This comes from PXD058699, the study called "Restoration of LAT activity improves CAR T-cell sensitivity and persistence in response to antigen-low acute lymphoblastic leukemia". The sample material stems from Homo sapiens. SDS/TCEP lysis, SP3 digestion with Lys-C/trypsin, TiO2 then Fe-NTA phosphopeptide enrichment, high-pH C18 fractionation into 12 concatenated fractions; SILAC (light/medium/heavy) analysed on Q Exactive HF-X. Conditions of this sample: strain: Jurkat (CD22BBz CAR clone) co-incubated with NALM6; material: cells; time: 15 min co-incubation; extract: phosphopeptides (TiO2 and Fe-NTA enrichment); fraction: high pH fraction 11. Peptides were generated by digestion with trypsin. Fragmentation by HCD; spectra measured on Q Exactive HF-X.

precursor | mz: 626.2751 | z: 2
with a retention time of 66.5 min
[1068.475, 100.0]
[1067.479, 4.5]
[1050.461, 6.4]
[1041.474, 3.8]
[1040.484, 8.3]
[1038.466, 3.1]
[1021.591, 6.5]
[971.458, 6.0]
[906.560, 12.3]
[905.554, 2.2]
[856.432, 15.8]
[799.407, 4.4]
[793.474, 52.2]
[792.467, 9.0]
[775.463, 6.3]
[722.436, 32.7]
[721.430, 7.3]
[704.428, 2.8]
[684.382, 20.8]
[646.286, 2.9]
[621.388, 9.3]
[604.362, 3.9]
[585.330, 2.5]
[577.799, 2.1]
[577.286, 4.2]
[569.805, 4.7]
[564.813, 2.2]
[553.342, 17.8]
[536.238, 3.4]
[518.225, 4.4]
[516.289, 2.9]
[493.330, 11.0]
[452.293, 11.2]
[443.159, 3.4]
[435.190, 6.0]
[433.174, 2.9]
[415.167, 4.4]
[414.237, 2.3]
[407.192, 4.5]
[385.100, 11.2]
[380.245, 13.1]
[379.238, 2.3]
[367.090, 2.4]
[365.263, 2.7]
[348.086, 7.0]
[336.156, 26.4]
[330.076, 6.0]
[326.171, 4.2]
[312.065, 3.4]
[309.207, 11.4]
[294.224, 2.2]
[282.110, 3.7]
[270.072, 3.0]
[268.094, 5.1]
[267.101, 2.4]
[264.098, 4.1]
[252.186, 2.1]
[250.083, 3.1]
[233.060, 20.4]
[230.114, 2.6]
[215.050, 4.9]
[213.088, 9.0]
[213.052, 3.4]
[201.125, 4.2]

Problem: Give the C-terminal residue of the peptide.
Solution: That is arginine (R).

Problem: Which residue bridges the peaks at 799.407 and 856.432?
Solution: The two peaks differ by 57.025; this matches glycine (G), residue mass 57.021.

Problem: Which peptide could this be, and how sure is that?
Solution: LS(ph)DGDMTSALR(+6)
How sure: firm, 99%
Lower-ranked matches: none found

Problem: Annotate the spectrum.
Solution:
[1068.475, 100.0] [unassigned]
[1067.479, 4.5] [unassigned]
[1050.461, 6.4] [unassigned]
[1041.474, 3.8] [unassigned]
[1040.484, 8.3] [y10-H3PO4]
[1038.466, 3.1] [unassigned]
[1021.591, 6.5] [unassigned]
[971.458, 6.0] [y9]
[906.560, 12.3] [unassigned]
[905.554, 2.2] [unassigned]
[856.432, 15.8] [y8]
[799.407, 4.4] [y7]
[793.474, 52.2] [unassigned]
[792.467, 9.0] [unassigned]
[775.463, 6.3] [unassigned]
[722.436, 32.7] [unassigned]
[721.430, 7.3] [unassigned]
[704.428, 2.8] [unassigned]
[684.382, 20.8] [y6]
[646.286, 2.9] [unassigned]
[621.388, 9.3] [unassigned]
[604.362, 3.9] [unassigned]
[585.330, 2.5] [unassigned]
[577.799, 2.1] [unassigned]
[577.286, 4.2] [parent-H3PO4(2+)]
[569.805, 4.7] [unassigned]
[564.813, 2.2] [unassigned]
[553.342, 17.8] [y5]
[536.238, 3.4] [unassigned]
[518.225, 4.4] [unassigned]
[516.289, 2.9] [unassigned]
[493.330, 11.0] [unassigned]
[452.293, 11.2] [y4]
[443.159, 3.4] [unassigned]
[435.190, 6.0] [unassigned]
[433.174, 2.9] [unassigned]
[415.167, 4.4] [unassigned]
[414.237, 2.3] [unassigned]
[407.192, 4.5] [unassigned]
[385.100, 11.2] [unassigned]
[380.245, 13.1] [unassigned]
[379.238, 2.3] [unassigned]
[367.090, 2.4] [unassigned]
[365.263, 2.7] [y3]
[348.086, 7.0] [unassigned]
[336.156, 26.4] [unassigned]
[330.076, 6.0] [unassigned]
[326.171, 4.2] [unassigned]
[312.065, 3.4] [unassigned]
[309.207, 11.4] [unassigned]
[294.224, 2.2] [y2]
[282.110, 3.7] [unassigned]
[270.072, 3.0] [unassigned]
[268.094, 5.1] [unassigned]
[267.101, 2.4] [unassigned]
[264.098, 4.1] [unassigned]
[252.186, 2.1] [unassigned]
[250.083, 3.1] [unassigned]
[233.060, 20.4] [unassigned]
[230.114, 2.6] [unassigned]
[215.050, 4.9] [unassigned]
[213.088, 9.0] [unassigned]
[213.052, 3.4] [unassigned]
[201.125, 4.2] [unassigned]

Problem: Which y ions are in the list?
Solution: y2, y3, y4, y5, y6, y7, y8 and y9.